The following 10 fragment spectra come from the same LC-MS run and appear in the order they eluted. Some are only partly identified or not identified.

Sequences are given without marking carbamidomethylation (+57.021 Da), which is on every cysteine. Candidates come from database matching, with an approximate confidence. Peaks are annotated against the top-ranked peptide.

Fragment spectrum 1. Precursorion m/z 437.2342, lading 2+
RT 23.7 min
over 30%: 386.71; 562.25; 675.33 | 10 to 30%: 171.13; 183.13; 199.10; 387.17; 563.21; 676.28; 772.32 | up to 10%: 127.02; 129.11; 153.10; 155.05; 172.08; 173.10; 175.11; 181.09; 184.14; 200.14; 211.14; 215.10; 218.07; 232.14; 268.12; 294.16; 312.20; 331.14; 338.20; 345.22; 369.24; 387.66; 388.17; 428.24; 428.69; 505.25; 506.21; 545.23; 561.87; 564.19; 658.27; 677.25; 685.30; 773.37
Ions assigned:
171.13 → a2
175.11 → y1
199.10 → b2
386.71 → y6++
428.24 → prec-H2O++
562.25 → y4
563.21 → y4 iso1
675.33 → y5
676.28 → y5 iso1
772.32 → y6
773.37 → y6 iso1
Sequence: TPLYSHR (moderate)
Precursor neutral mass: 872.454 Da

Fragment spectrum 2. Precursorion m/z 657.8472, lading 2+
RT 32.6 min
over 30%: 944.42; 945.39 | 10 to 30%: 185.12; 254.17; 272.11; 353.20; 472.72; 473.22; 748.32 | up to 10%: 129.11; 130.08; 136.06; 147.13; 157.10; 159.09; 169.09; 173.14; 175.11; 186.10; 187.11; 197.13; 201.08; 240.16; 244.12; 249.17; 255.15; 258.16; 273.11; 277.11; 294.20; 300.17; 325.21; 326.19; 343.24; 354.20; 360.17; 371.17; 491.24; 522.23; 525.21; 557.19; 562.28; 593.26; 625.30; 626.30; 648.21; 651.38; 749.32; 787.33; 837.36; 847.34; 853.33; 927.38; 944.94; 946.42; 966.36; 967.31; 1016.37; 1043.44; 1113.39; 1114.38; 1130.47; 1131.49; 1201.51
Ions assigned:
175.11 → y1
185.12 → b2
244.12 → a3
254.17 → b3-H2O
272.11 → b3
353.20 → b4-H2O
360.17 → y3
371.17 → b4
472.72 → y9++
473.22 → y4-H2O
491.24 → y4
522.23 → y10++
562.28 → y5
748.32 → y7
749.32 → y7 iso1
847.34 → y8
944.42 → y9
1043.44 → y10
1130.47 → y11
1131.49 → y11 iso1
1201.51 → y12
Sequence: IASVPVGEAMQGR (very high)
Explained intensity: 58%
Precursor neutral mass: 1313.680 Da
Residues the ladder does not order: G7-E8, Q11-G12

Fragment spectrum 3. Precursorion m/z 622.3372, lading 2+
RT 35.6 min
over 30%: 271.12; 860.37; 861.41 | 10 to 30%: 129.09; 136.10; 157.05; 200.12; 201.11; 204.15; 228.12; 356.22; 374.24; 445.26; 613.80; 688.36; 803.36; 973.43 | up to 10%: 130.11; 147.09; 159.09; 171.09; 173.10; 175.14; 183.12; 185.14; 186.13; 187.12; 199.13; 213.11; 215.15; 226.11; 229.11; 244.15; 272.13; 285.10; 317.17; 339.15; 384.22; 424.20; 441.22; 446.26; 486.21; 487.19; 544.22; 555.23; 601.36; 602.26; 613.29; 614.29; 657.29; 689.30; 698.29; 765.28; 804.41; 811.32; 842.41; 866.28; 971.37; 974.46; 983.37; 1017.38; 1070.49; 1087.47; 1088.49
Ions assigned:
129.09 → a2 or y1-H2O
147.09 → y1
157.05 → b2
187.12 → y2-NH3
204.15 → y2
271.12 → b3
317.17 → y3
356.22 → a4 or y4-H2O
374.24 → y4
384.22 → b4
424.20 → b5-NH3
441.22 → b5
445.26 → y5
446.26 → y5 iso1
601.36 → y7
613.29 → prec-H2O++
688.36 → y8
689.30 → y8 iso1
803.36 → y9
804.41 → y9 iso1
860.37 → y10
861.41 → y10 iso1
973.43 → y11
974.46 → y11 iso1
1070.49 → y12-NH3
1087.47 → y12
1088.49 → y12 iso1
Sequence: GVNLGDSGVAGIGK (very high)
Explained intensity: 66%
Precursor neutral mass: 1242.660 Da
Residues the ladder does not order: G1-V2, G8-V9

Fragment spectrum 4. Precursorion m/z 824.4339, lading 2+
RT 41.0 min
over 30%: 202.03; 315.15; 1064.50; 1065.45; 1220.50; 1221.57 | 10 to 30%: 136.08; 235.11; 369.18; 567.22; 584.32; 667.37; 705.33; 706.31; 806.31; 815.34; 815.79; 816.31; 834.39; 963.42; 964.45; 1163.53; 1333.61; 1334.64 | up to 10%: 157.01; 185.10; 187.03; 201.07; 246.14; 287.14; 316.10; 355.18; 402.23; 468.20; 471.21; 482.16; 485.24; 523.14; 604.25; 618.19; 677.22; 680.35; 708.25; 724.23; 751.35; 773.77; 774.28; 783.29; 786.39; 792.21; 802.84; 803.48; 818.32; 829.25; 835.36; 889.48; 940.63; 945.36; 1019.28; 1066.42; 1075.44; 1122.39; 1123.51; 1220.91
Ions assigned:
157.01 → y1-H2O
185.10 → b2-NH3
202.03 → b2
246.14 → y2
287.14 → a3
315.15 → b3
402.23 → y4
468.20 → b5-NH3
482.16 → y9++
485.24 → b5
567.22 → b6-NH3
584.32 → b6
604.25 → y6
667.37 → b7-H2O
705.33 → y7
786.39 → a8
815.34 → prec-H2O++
834.39 → y8
835.36 → y8 iso1
945.36 → y9-H2O
963.42 → y9
964.45 → y9 iso1
1064.50 → y10
1065.45 → y10 iso1
1163.53 → y11
1220.50 → y12
1333.61 → y13
1334.64 → y13 iso1
Sequence: SNIIGVTEETTTGVAR (very high)
Explained intensity: 65%
Precursor neutral mass: 1646.853 Da
Residues the ladder does not order: S1-N2, G13-V14, A15-R16

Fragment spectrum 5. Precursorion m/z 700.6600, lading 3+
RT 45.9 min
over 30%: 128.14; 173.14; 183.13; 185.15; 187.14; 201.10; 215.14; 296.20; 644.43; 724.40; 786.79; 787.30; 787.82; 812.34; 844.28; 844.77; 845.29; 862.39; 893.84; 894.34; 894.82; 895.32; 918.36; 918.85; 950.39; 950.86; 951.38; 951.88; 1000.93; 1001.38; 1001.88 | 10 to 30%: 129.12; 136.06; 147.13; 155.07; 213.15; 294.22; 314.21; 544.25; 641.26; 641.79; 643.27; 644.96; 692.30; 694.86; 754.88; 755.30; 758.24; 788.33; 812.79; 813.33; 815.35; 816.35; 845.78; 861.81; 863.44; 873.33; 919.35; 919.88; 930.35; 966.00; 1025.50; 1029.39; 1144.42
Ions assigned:
147.13 → y1
173.14 → a2
183.13 → b2-H2O or y3++
201.10 → b2
294.22 → y2
296.20 → b3-H2O
314.21 → b3
641.26 → y5
643.27 → b12++
694.86 → prec-H2O+++
758.24 → y13++
787.30 → y14++
815.35 → y7
816.35 → y7 iso1
844.77 → y15++
893.84 → y16++
930.35 → y8
950.86 → y17++
1001.38 → y18++
1029.39 → y9
1144.42 → y10
Sequence: VTLVDGSFHDVDSSEM[Oxidation]AFK (very high)
Explained intensity: 38%
Precursor neutral mass: 2098.958 Da
Residues the ladder does not order: S7-H9, E15-A17

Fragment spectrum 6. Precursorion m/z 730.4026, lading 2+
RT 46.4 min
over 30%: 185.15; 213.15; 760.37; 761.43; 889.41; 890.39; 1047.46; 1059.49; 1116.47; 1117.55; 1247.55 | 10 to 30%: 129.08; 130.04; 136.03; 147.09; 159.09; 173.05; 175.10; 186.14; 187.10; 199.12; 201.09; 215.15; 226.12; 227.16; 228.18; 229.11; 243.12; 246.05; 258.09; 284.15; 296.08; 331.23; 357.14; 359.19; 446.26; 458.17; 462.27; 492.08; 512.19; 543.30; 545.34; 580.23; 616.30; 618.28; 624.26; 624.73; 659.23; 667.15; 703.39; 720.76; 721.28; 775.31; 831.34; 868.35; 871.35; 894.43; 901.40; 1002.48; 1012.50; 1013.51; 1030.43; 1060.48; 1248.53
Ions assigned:
175.10 → y1
185.15 → a2
213.15 → b2
446.26 → y4
458.17 → b5
543.30 → a6
545.34 → y5
616.30 → y6
624.26 → y13++
703.39 → y7
721.28 → prec-H2O++
760.37 → y8
761.43 → y8 iso1
889.41 → y9
890.39 → y9 iso1
1002.48 → y10
1059.49 → y11
1060.48 → y11 iso1
1116.47 → y12
1117.55 → y12 iso1
1247.55 → y13
1248.53 → y13 iso1
Sequence: VLMGGLEGSAVTAVR (very high)
Explained intensity: 55%
Precursor neutral mass: 1458.791 Da
Residues the ladder does not order: V1-L2, T12-V14

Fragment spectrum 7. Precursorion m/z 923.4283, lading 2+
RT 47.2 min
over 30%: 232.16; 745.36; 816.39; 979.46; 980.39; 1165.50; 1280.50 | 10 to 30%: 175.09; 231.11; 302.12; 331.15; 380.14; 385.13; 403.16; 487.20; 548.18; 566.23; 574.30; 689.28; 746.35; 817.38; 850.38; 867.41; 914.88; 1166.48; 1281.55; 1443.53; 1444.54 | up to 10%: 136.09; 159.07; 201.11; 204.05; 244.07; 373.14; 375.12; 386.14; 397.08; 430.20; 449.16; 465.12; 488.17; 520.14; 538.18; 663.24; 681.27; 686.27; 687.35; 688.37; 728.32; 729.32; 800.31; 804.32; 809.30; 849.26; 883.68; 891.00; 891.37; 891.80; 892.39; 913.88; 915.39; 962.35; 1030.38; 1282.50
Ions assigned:
136.09 → immonium Y
159.07 → immonium W
175.09 → y1
232.16 → y2
302.12 → b3
331.15 → y3
373.14 → y8++
375.12 → a4
385.13 → b4-H2O
403.16 → b4
430.20 → y4
487.20 → y5
538.18 → a5
548.18 → b5-H2O
566.23 → b5
574.30 → y6
663.24 → b6-H2O
681.27 → b6
688.37 → y7
728.32 → y8-NH3
745.36 → y8
746.35 → y8 iso1
816.39 → y9
817.38 → y9 iso1
849.26 → b7-H2O
867.41 → b7
915.39 → prec-NH3++
962.35 → y10-NH3
979.46 → y10
980.39 → y10 iso1
1030.38 → b8
1165.50 → y11
1166.48 → y11 iso1
1280.50 → y12
1281.55 → y12 iso1
1443.53 → y13
1444.54 → y13 iso1
Sequence: SDVTYDWYAGNSGVVGR (very high)
Explained intensity: 78%
Precursor neutral mass: 1844.842 Da
Residues the ladder does not order: S1-V3

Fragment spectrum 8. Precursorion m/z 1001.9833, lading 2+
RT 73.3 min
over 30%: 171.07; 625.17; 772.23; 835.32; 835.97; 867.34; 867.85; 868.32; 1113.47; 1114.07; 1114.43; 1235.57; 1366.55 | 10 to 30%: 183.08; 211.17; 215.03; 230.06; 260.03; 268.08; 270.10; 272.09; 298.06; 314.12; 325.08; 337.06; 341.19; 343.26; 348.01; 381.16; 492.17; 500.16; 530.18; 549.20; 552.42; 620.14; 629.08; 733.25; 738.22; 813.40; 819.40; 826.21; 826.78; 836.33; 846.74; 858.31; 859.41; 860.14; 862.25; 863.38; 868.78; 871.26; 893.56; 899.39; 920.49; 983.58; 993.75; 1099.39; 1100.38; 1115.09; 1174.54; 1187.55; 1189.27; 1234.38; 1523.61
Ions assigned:
171.07 → b2
270.10 → b3
381.16 → y3
492.17 → y4-H2O
620.14 → b7-H2O
625.17 → y5
772.23 → y6
867.85 → y15++
871.26 → y7
1234.38 → y10
1523.61 → y13
Sequence: VAVPLGTMAEYVFDESM[Oxidation]K (high)
Explained intensity: 20%
Precursor neutral mass: 2001.952 Da
Residues the ladder does not order: V1-A2, P4-L5, G6-M8, A9-Y11, D14-E15, S16-K18

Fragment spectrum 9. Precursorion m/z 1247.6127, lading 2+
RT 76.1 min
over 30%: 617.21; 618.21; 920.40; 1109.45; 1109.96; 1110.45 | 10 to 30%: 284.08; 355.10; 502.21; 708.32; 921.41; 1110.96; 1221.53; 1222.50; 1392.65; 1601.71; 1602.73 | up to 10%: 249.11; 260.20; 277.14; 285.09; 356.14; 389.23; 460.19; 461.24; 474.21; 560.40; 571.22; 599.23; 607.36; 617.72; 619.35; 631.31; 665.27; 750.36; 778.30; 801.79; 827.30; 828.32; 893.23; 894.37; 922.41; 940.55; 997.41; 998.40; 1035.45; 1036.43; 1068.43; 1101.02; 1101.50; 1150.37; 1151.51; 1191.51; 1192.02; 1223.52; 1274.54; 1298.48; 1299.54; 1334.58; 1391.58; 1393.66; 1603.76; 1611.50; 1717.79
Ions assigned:
249.11 → a2
260.20 → y2
277.14 → b2
389.23 → y3
460.19 → y4
607.36 → y5
631.31 → b6
708.32 → y6
750.36 → a7
778.30 → b7
893.23 → b8
894.37 → b8 iso1
920.40 → y8
921.41 → y8 iso1
1035.45 → y9
1109.96 → y21++
1150.37 → y10
1151.51 → y10 iso1
1221.53 → y11
1222.50 → y11 iso1
1334.58 → y12
1391.58 → y13
1601.71 → y15
Sequence: LYPGEAFDPLGLADDPDTFAELK (very high)
Explained intensity: 36%
Precursor neutral mass: 2493.211 Da
Residues the ladder does not order: L1-Y2, P3-A6, P9-L10, P16-D17, L22-K23

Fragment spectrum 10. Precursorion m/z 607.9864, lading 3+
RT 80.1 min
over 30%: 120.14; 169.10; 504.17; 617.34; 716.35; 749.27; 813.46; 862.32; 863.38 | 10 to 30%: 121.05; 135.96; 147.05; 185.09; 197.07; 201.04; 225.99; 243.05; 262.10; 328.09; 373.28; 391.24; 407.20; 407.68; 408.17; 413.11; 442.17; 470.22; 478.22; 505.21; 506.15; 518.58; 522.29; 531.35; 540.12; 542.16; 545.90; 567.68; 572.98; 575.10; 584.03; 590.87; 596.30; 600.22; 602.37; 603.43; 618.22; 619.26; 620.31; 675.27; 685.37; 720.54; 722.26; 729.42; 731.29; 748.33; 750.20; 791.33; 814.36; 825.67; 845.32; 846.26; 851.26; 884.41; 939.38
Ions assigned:
120.14 → immonium F
147.05 → y1
262.10 → y2
391.24 → y3
407.20 → y7++
504.17 → y4
603.43 → b10++
617.34 → y5
618.22 → y5 iso1
619.26 → b5
620.31 → b5 iso1
716.35 → y6
731.29 → b6-NH3
748.33 → b6
749.27 → y12++
813.46 → y7
814.36 → y7 iso1
862.32 → b7
Sequence: IPNFFENFPVILEDK (very high)
Explained intensity: 45%
Precursor neutral mass: 1820.937 Da
Residues the ladder does not order: I1-N3

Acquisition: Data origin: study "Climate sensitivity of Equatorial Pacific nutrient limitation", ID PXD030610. Experimental condition: organism: marine plankton community; material: filtered near-surface seawater particles. Enzymatic digestion was performed using trypsin. The mass spectrometer used for acquisition was Orbitrap Fusion. MS2 resolution: low (0.5 m/z tolerance).